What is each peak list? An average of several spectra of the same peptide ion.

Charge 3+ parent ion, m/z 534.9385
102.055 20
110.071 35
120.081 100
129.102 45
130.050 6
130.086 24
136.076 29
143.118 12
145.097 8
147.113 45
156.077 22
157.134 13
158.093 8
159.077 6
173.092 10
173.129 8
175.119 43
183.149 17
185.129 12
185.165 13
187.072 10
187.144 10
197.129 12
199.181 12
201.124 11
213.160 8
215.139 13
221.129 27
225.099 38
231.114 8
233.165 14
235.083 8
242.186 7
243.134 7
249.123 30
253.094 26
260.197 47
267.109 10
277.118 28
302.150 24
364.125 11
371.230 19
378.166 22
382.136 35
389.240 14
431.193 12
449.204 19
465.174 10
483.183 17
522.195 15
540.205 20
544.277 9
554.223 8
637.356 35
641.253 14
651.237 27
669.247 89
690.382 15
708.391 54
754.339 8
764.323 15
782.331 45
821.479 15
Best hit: N(deam)HETGELLATFELK
Match confidence: very high
Mods: deamidation on N1
Molecular formula: C71H111N17O25
Share of listed intensity explained: 79%
Taxon: Escherichia coli
Labelled peaks: 102.055 Imm-E | 110.071 Imm-H | 120.081 Imm-F | 129.102 y1-H2O | 130.086 y1-NH3 | 145.097 internal-AT-CO | 147.113 y1 | 157.134 internal-LA-CO | 159.077 internal-TG | 173.092 internal-AT | 185.129 internal-LA | 187.072 internal-GE | 215.139 internal-EL-CO | 221.129 internal-TF-CO | 225.099 a2 | 231.114 internal-TF-H2O | 235.083 b2-H2O | 242.186 y2-H2O | 243.134 internal-EL | 249.123 internal-TF | 253.094 b2 | 260.197 y2 | 267.109 internal-HE | 277.118 internal-FE | 364.125 b3-H2O | 371.230 y3-H2O | 378.166 internal-TFE | 382.136 b3 | 389.240 y3 | 449.204 internal-ATFE | 465.174 b4-H2O | 483.183 b4 | 522.195 b5-H2O | 540.205 b5 | 637.356 y5 | 641.253 a6 | 651.237 b6-H2O | 669.247 b6 | 690.382 y6-H2O | 708.391 y6 | 754.339 a7 | 764.323 b7-H2O | 782.331 b7 | 821.479 y7

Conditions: Sample source (organism): Escherichia coli. Ion dissociation was performed by HCD.